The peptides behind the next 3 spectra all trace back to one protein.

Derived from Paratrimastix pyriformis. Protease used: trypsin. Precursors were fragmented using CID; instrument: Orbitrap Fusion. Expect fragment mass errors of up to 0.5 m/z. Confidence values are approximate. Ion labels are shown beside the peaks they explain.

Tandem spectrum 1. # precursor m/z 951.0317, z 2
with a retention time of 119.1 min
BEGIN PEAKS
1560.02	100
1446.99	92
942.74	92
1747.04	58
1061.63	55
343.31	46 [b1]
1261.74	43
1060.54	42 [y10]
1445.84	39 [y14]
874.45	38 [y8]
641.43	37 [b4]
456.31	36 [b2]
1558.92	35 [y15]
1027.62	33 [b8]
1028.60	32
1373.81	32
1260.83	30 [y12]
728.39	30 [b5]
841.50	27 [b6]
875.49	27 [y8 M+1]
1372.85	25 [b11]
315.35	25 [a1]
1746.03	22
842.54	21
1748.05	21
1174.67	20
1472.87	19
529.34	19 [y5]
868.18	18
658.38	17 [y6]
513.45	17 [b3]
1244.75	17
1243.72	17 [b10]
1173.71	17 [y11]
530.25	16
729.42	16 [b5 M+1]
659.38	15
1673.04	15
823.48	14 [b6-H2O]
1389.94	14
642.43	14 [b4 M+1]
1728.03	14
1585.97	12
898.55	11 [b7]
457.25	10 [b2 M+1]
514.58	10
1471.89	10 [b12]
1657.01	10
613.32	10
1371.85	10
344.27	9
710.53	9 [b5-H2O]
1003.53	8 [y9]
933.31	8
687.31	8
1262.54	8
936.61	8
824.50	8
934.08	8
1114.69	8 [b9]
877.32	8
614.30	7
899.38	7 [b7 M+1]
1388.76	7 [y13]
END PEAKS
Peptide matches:
#1 (tmt)-ILGQSLGESEEVLAAR 99%

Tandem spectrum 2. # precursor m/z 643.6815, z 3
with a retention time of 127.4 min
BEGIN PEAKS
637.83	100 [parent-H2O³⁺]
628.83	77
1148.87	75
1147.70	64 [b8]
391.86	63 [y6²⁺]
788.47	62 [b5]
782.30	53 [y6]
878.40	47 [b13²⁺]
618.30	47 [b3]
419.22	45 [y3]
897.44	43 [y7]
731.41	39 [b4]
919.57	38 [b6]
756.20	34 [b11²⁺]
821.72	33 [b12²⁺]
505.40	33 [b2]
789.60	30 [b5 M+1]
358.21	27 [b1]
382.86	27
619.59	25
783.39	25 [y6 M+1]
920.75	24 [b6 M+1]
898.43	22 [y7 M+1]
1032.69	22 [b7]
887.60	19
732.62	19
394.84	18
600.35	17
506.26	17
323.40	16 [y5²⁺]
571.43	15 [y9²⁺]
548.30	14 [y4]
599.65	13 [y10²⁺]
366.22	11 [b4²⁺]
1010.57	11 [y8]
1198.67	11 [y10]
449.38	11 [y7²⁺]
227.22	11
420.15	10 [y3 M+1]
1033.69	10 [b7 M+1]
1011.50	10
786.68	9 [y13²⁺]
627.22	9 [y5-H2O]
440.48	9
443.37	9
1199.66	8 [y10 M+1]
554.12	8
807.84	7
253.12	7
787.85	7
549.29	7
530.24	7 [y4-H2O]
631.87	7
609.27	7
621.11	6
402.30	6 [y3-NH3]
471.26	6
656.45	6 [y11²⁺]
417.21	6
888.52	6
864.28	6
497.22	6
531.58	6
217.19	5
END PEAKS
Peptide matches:
#1 (tmt)-QFLIGMLDHPEMIR 99%

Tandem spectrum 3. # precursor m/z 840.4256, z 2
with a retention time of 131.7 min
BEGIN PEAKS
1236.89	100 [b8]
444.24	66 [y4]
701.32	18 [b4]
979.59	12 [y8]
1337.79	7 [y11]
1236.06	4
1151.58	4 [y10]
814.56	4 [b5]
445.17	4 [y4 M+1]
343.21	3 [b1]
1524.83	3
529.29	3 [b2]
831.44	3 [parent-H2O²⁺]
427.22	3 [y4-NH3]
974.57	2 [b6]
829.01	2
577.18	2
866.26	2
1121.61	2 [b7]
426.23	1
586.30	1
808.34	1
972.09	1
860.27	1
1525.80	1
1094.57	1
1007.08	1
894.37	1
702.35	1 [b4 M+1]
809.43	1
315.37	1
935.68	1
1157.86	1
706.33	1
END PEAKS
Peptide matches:
#1 (tmt)-LWGDIC(cam)FDPATR 99%

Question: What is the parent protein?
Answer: Small nuclear ribonucleoprotein component (PAPYR_3939, A0ABQ8UKZ9).

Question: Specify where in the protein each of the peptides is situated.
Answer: QFLIGMLDHPEMIR (146-159), LWGDICFDPATR (385-396), ILGQSLGESEEVLAAR (424-439).

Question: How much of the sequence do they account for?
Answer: Coverage by residue: 42 of 995 (4%).